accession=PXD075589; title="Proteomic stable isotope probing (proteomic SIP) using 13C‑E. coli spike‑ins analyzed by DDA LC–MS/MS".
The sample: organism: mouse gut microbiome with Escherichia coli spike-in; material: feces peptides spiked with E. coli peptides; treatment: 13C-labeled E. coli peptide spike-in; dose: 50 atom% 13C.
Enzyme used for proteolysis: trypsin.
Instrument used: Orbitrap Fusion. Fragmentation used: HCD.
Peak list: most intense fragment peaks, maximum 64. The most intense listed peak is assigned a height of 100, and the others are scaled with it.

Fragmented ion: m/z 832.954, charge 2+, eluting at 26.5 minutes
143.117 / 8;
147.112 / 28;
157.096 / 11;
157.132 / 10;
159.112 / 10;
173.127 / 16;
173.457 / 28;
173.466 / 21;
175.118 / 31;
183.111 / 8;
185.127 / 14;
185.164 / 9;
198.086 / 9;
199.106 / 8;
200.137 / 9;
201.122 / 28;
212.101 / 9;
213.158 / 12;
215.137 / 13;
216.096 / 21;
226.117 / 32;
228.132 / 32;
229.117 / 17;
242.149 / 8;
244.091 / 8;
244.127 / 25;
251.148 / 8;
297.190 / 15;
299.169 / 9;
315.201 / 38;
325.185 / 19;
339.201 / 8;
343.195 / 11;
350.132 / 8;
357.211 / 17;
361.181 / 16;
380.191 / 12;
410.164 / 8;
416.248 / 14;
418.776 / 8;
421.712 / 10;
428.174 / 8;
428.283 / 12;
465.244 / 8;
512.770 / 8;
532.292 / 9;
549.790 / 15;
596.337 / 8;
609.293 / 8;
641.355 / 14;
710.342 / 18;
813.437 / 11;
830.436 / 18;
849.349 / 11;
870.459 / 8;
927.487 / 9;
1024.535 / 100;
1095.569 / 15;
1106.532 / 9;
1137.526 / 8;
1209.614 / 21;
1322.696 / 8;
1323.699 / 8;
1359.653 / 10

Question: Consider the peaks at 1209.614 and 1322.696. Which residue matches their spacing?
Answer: The residue matching the gap of 113.082 is leucine or isoleucine (L/I), residue mass 113.084.

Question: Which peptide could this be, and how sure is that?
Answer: {"VGSVLNAPGGPTAQTPAK": 0.99}

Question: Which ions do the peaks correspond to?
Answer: 147.112 (y(1)), 157.096 (b(2)), 185.164 (internal VL-CO), 199.106 (internal PT), 200.137 (y(2)-H2O), 201.122 (y(2)-NH3), 212.101 (internal PGG), 213.158 (internal VL), 226.117 (b(3)-H2O), 228.132 (internal LN), 244.127 (b(3)), 297.190 (y(3)-H2O), 299.169 (internal LNA), 315.201 (y(3)), 325.185 (b(4)-H2O), 343.195 (b(4)), 357.211 (internal GSVL), 416.248 (y(4)), 512.770 (y(11)++), 641.355 (b(7)), 813.437 (y(8)), 870.459 (y(9)), 927.487 (y(10)), 1024.535 (y(11)), 1095.569 (y(12)), 1209.614 (y(13)), 1322.696 (y(14)), 1323.699 (y(14) isotope)

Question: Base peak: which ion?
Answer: m/z: 1024.535 | Ion: y(11) | Description: the last 11 residues (PGGPTAQTPAK), charge 1+

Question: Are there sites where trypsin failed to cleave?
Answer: Count: 0.

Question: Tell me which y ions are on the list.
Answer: y1, y3, y4, y8, y9, y10, y11, y12, y13 and y14.

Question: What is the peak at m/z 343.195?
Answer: That peak, m/z 343.195, is b(4): the first 4 residues (VGSV), charge 1+.